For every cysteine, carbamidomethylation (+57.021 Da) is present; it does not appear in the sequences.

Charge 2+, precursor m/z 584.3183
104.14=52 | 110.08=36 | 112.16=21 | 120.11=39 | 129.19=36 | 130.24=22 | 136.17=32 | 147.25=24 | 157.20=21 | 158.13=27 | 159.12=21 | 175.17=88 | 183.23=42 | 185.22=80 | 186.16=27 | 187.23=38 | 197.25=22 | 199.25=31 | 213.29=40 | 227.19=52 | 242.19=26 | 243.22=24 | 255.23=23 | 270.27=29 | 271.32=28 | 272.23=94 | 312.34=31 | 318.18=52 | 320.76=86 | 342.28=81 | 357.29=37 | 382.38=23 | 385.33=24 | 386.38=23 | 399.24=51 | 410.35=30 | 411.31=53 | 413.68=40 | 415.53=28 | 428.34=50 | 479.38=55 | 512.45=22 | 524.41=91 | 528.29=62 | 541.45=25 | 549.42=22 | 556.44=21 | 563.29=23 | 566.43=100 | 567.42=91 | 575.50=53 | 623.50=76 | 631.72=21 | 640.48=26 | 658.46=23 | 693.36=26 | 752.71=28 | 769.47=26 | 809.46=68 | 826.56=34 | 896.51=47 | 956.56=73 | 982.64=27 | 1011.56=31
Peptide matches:
1. [Gln->pyro-Glu]-QVMGEVIRPR (near certain, 99%)
Modifications: cyclisation to pyroglutamate on the N-terminus
Calculated monoisotopic mass: 1166.6230 Da
Protein: UvsX protein (SPN3US_0216, G5DEV9)
Position in protein: 7-16
Observed mass: 1166.622 Da
Labelled peaks: 272.23: y(2) | 175.17: y(1) | 320.76: y(5) 2+ | 342.28: b(3) | 528.29: b(5) | 479.38: y(8) 2+ | 575.50: precursor-H2O 2+ | 104.14: Imm-M | 399.24: b(4) | 428.34: y(3) | 896.51: b(8) | 183.23: a(2) | 826.56: y(7) | 410.35: y(3)-H2O | 158.13: y(1)-NH3 | 640.48: y(5) | 769.47: y(6) | 541.45: y(4) | 385.33: y(6) 2+ | 255.23: y(2)-NH3 | 112.16: b(1) | 157.20: y(1)-H2O

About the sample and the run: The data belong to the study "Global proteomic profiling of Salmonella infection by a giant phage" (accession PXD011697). Species sampled: Salmonella phage SPN3US. The sample: material: cells; medium: M9CA medium with glucose. The digest was prepared with trypsin. Spectra were acquired on Orbitrap Fusion Lumos. MS2 resolution: low (0.5 m/z tolerance).